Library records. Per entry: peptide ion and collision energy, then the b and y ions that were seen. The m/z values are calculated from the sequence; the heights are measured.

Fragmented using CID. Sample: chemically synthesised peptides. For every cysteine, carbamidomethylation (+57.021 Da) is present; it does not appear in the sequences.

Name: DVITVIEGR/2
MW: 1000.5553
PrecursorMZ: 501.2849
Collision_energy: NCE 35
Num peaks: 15
175.119 1 y1
215.103 30 b2
232.140 15 y2
328.187 23 b3
361.183 22 y3
394.237 26 y7++
429.234 19 b4
443.771 10 y8++
474.267 100 y4
528.303 28 b5
573.336 25 y5
641.387 16 b6
674.383 65 y6
770.429 15 b7
787.467 47 y7

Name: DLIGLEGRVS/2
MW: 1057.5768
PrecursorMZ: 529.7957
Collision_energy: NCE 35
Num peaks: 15
229.118 33 b2
330.687 2 y6++
342.202 25 b3
361.219 6 y3
399.224 14 b4
415.740 70 y8++
418.241 35 y4
472.282 1 y9++
512.308 43 b5
547.283 41 y5
641.350 19 b6
660.367 13 y6
698.372 4 b7
717.389 100 y7
830.473 24 y8

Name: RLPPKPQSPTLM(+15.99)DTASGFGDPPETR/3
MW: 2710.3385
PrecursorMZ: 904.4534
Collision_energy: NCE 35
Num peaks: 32
270.192 2 b2
276.167 2 y2
502.262 2 y4
567.265 1 y11++
592.393 6 b5
599.315 82 y5
608.364 1 b11++
681.882 2 b12++
689.446 1 b6
714.342 1 y6
739.395 7 b13++
748.820 2 y14++
771.363 3 y7
789.919 3 b14++
805.362 2 y15++
817.504 3 b7
825.438 8 b15++
855.886 2 y16++
868.954 11 b16++
918.432 1 y8
970.999 7 b18++
975.453 5 y9
999.509 2 b19++
1011.957 2 y19++
1057.023 100 b20++
1060.484 5 y20++
1062.485 7 y10
1105.549 1 b21++
1133.522 3 y11
1218.597 4 b23++
1221.584 3 y23++
1234.570 4 y12

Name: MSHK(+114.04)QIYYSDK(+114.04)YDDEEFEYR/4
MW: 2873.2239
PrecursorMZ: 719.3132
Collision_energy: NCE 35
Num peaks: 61
299.642 5 b4++
307.650 8 y4++
334.832 1 b7+++
338.182 18 y2
356.139 3 b3
363.671 5 b5++
372.172 1 y5++
389.187 1 b8+++
420.213 25 b6++
436.693 2 y6++
467.225 25 y3
494.206 4 y7++
501.745 49 b7++
503.216 4 y10+++
541.558 2 y11+++
551.720 2 y8++
570.569 3 y12+++
583.277 54 b8++
591.607 3 b12+++
598.277 3 b4
614.293 56 y4
624.923 6 y13+++
626.793 18 b9++
629.949 10 b13+++
633.251 6 y9++
668.292 8 b14+++
679.278 6 y14+++
684.306 11 b10++
711.306 7 b15+++
726.335 9 b5
743.336 30 y5
754.320 32 y10++
759.659 2 y16+++
803.343 11 b17+++
805.375 8 b11++
811.834 22 y11++
839.419 16 b6
840.371 19 y17+++
846.357 16 b18+++
855.350 27 y12++
872.378 12 y6
886.058 10 y18+++
886.907 15 b12++
900.711 2 b19+++
915.068 15 y19+++
936.882 100 y13++
944.420 12 b13++
987.405 10 y7
1001.934 3 b14++
1002.483 17 b7
1018.413 50 y14++
1066.455 11 b15++
1074.955 6 y15++
1102.432 6 y8
1130.976 21 b16++
1138.985 2 y16++
1165.546 3 b8
1204.510 2 b17++
1260.053 1 y17++
1265.496 5 y9
1372.099 1 y19++

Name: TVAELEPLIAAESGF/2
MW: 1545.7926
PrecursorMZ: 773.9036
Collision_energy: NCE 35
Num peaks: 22
272.160 2 b3
310.140 5 y3
401.203 3 b4
439.182 6 y4
510.219 13 y5
514.287 8 b5
581.257 77 y6
643.330 37 b6
694.341 22 y7
740.383 6 b7
807.425 5 y8
853.467 13 b8
904.477 53 y9
966.551 100 b9
1033.520 19 y10
1037.588 20 b10
1108.625 10 b11
1146.604 5 y11
1237.667 9 b12
1275.647 3 y12
1324.699 2 b13
1381.721 3 b14

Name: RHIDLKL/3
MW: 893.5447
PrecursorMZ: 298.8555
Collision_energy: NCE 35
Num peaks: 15
130.602 7 y2++
132.102 26 y1
147.587 45 b2++
204.129 14 b3++
260.197 76 y2
261.643 100 b4++
294.167 40 b2
318.185 14 b5++
373.281 60 y3
382.232 38 b6++
407.251 7 b3
488.308 86 y4
522.278 62 b4
601.392 5 y5
635.362 7 b5